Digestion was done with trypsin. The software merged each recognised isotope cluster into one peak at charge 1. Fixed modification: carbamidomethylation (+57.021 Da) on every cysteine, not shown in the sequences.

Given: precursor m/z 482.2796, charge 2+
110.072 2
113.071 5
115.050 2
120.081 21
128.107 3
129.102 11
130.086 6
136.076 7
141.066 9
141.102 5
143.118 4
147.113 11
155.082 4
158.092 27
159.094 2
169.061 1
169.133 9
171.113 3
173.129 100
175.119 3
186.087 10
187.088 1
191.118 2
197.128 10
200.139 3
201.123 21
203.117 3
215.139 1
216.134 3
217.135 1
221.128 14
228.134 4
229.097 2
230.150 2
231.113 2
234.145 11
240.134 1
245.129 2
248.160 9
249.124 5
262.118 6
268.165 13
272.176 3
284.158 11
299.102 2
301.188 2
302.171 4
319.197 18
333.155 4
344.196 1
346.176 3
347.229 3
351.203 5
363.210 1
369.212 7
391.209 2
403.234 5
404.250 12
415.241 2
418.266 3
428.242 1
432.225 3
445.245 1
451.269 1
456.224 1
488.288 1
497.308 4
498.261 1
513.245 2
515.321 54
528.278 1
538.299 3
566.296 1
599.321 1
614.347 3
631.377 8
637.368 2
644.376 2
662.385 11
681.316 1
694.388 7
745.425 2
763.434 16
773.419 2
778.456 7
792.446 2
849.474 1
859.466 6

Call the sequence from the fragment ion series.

Given a precursor m/z of 482.2796 and a charge of 2+, the neutral mass equals 962.545 Da.

y ions in order from the C-terminus, measured from water plus a proton (19.018):
y1 147.113: +128.095 = K
y2 248.160: +101.047 = T
y3 319.197: +71.037 = A
y4 418.266: +99.069 = V
y5 515.321: +97.055 = P
y6 662.385: +147.064 = F
y7 763.434: +101.049 = T
Whole peptide (MH+) minus the last y ion: 200.12 = perhaps L/I + S, or T + V (order unknown)

In the b series, reading runs from the N-terminus and begins at a proton (1.007):
b2 201.123: +200.116 = perhaps L/I + S, or T + V (order unknown)
b3 302.171: +101.048 = T

These steps get as far as (200.116 Da)TFPVATK, leaving the gaps open.

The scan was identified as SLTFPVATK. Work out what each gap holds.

SL weighs 200.116, for the gap of 200.116.
Whole peptide: calculated 962.544 Da, measured 962.545.

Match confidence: 99%
Fragment ions:
y1	147.113
y2	248.160
y3	319.197
y4	418.266
y5	515.321
y6	662.385
y7	763.434
b2	201.123
b3	302.171
y1-18	129.102
y1-17	130.086
y2-18	230.150
y3-18	301.188
y5-18	497.308
y6-18	644.376
y7-18	745.425
b3-18	284.158
b5-18	528.278
a2	173.129
int VA-28	143.118
int PV-28	169.133
int VA	171.113
int PV	197.128
int LT	215.139
int FP-28	217.135
int TF-28	221.128
int TF-18	231.113
int FP	245.129
int TF	249.124
int PVA	268.165
int FPV	344.196
int TFP	346.176
int PVAT	369.212
int TFPV	445.245
immonium F	120.081